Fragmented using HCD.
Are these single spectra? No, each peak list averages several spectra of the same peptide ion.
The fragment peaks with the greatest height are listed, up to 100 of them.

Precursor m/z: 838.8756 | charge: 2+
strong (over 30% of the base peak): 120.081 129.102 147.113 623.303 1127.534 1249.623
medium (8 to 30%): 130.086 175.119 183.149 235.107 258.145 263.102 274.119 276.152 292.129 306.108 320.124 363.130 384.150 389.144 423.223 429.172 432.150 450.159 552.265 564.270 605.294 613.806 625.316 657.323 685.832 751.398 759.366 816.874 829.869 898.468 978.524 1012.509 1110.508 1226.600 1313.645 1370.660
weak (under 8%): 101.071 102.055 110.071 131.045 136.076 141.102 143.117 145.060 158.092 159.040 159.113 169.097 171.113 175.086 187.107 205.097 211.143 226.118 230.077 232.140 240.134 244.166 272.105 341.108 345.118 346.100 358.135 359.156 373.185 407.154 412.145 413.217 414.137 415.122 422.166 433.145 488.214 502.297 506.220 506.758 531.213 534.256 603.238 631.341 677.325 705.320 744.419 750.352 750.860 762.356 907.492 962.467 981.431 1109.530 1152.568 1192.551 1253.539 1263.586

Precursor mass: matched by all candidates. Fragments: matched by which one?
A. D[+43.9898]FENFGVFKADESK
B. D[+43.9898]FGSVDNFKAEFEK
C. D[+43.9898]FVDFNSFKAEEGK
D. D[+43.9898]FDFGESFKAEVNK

Select B (D[+43.9898]FGSVDNFKAEFEK).

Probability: 99%
Marked peaks: 120.081 -> Imm-F; 1127.534 -> y9; 129.102 -> y1-H2O; 147.113 -> y1; 623.303 -> y5; 423.223 -> y3; 759.366 -> y13++; 751.398 -> y6; 130.086 -> y1-NH3; 258.145 -> y2-H2O; 685.832 -> y12++; 1012.509 -> y8; 657.323 -> y11++; 1226.600 -> y10; 274.119 -> int FGS-H2O; 552.265 -> y4; 276.152 -> y2; 1370.660 -> y12; 898.468 -> y7; 829.869 -> precursor-H2O++; 1313.645 -> y11; 613.806 -> y10++; 292.129 -> int FGS; 564.270 -> y9++; 605.294 -> y5-H2O; 1110.508 -> y9-NH3; 205.097 -> int FG; 159.113 -> int SV-CO; 750.860 -> y13-NH3++; 230.077 -> int DN; 102.055 -> Imm-E; 346.100 -> b3-H2O; 1109.530 -> y9-H2O; 534.256 -> y4-H2O; 506.758 -> y8++; 187.107 -> int SV; 677.325 -> y12-NH3++; 169.097 -> int SV-H2O; 359.156 -> int GSVD; 145.060 -> int GS